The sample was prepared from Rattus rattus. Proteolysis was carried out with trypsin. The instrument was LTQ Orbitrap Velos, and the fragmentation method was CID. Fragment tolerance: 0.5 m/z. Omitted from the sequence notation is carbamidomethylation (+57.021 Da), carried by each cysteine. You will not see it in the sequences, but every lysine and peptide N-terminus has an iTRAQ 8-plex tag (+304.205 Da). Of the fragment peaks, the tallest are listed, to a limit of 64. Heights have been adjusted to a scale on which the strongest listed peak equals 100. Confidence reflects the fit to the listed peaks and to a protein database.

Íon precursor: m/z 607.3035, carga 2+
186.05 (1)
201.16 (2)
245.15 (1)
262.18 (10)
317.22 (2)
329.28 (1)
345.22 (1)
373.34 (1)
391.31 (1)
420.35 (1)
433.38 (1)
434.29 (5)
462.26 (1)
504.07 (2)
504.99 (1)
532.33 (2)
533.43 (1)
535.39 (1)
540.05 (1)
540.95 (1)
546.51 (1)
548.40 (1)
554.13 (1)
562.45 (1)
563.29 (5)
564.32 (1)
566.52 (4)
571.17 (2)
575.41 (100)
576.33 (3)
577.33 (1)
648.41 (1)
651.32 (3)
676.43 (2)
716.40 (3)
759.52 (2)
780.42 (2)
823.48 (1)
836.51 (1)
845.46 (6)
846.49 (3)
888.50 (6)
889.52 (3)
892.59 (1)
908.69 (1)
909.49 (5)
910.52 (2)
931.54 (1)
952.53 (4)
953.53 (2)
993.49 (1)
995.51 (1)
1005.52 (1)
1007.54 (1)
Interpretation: EELM[Oxidation]ESR - 0.90
Modified residues: oxidation on M4 | Error: -3.2 ppm | Bond coverage: 3 of 6 | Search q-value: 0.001
Peak labels: 262.18 (y2) | 434.29 (b1) | 563.29 (b2) | 564.32 (b2 isotope) | 651.32 (y5) | 780.42 (y6) | 952.53 (b5) | 953.53 (b5 isotope)